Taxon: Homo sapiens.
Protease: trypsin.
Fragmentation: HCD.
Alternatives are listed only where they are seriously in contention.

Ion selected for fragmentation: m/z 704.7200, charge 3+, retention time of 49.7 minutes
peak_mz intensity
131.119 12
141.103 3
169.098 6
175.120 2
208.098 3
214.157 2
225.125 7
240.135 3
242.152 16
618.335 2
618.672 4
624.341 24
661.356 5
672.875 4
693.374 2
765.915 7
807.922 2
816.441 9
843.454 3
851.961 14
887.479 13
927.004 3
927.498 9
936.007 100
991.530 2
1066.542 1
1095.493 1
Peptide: LQPAATWNLEEKRLTWR
ID confidence: 0.90
Also possible: n/a
Molecular formula: C96H150N28O26
Monoisotopic mass: 2111.1276 Da
Explained intensity: 89%
Cleavages seen: 7 of 16
From protein: F-BAR domain only protein 1 (FCHO1, O14526)
Position in protein: 803-819
Taxon: Homo sapiens
Stretches of unproven order: L1-Q2, N8-W16
Ions assigned:
175.120,y1
672.875,y10 2+
765.915,y11 2+
816.441,y12 2+
851.961,y13 2+
887.479,y14 2+
936.007,y15 2+
624.341,y15 3+
242.152,b2
807.922,y12-NH3 2+
843.454,y13-NH3 2+
927.004,y15-H2O 2+
927.498,y15-NH3 2+
991.530,y16-NH3 2+
225.125,b2-NH3
214.157,a2
141.103,internal PA-CO
169.098,internal PA
240.135,internal PAA